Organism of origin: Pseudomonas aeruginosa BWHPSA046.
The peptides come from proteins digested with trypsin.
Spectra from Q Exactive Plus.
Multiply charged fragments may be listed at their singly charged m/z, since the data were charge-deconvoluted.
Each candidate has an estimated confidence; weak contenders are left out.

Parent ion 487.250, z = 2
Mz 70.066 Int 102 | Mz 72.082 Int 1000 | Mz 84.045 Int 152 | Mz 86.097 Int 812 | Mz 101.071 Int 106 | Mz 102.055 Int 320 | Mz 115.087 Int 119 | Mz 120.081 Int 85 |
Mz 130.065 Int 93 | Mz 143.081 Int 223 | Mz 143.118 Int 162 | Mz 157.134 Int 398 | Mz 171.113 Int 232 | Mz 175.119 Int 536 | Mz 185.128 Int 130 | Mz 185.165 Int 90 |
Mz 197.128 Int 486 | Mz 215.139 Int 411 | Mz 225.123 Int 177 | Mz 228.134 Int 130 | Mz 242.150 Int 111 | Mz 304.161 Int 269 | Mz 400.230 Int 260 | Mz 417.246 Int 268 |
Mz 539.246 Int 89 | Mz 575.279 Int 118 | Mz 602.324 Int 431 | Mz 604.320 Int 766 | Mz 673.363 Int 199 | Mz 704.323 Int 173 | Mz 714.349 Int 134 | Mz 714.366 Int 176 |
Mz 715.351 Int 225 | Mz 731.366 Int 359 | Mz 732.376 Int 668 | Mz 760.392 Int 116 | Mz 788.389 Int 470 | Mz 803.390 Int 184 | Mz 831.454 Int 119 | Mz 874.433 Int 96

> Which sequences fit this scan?
VAVEDAVDR - high

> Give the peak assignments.
mz,ion
72.082,imm V
84.045,imm E-18
102.055,imm E
143.118,a2
171.113,b2
175.119,y1
575.279,y5
704.323,y6
803.390,y7
874.433,y8

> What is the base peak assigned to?
For m/z 72.082, the assignment is imm V: the immonium ion of valine.

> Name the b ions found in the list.
b2.